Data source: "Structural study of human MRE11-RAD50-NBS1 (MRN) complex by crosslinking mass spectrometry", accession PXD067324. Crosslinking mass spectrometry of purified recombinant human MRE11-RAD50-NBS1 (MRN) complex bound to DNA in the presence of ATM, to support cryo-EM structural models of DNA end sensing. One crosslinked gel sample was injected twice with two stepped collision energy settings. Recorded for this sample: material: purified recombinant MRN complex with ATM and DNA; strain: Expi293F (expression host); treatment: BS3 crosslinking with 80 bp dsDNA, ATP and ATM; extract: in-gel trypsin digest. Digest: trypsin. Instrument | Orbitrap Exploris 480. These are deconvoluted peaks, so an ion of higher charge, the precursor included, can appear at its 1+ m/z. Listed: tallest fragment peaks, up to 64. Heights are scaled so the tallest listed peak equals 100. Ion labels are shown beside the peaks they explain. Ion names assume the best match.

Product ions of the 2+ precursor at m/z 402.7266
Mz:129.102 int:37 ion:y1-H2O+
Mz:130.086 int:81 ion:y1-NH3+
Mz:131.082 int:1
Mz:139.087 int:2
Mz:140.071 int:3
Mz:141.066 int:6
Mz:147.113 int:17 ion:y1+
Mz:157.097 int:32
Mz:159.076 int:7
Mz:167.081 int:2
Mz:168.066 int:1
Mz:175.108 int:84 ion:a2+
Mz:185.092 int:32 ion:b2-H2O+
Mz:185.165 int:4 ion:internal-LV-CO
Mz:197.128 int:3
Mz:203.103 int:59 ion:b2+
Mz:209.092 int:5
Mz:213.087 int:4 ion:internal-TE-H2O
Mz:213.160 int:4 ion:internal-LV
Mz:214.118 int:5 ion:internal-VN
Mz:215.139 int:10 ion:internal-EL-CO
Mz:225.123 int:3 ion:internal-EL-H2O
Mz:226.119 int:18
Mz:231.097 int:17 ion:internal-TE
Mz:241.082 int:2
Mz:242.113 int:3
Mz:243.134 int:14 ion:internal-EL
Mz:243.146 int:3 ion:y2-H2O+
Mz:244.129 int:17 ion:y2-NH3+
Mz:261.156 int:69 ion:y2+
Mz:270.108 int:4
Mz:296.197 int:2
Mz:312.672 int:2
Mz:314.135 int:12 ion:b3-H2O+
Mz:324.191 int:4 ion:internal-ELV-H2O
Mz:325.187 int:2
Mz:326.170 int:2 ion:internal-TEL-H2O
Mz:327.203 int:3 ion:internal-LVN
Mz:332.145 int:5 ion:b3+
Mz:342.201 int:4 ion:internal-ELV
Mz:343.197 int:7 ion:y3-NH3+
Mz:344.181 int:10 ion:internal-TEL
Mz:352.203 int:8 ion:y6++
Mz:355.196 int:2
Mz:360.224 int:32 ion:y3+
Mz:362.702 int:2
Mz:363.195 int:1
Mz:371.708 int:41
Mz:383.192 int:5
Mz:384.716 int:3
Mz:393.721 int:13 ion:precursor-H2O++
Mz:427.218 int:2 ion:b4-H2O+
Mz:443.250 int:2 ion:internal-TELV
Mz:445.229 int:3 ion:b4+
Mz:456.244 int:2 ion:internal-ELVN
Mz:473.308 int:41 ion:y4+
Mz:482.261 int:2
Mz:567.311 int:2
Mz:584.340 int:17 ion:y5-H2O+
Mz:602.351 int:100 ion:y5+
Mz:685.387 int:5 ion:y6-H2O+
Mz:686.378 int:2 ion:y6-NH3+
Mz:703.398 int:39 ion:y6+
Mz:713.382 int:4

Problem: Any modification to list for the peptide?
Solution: Nope.

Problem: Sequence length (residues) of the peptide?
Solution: Residue count: 7.

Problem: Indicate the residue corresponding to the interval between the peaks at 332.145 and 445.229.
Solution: The separation is 113.084, consistent with leucine or isoleucine (L/I) at residue mass 113.084.

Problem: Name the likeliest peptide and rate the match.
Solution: {"TTELVNK": "confident, 99%"}

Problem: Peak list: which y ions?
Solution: y1, y2, y3, y4, y5 and y6.

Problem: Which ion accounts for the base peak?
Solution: The signal at m/z 602.351 is annotated y5+: the last 5 residues (ELVNK), charge 1+.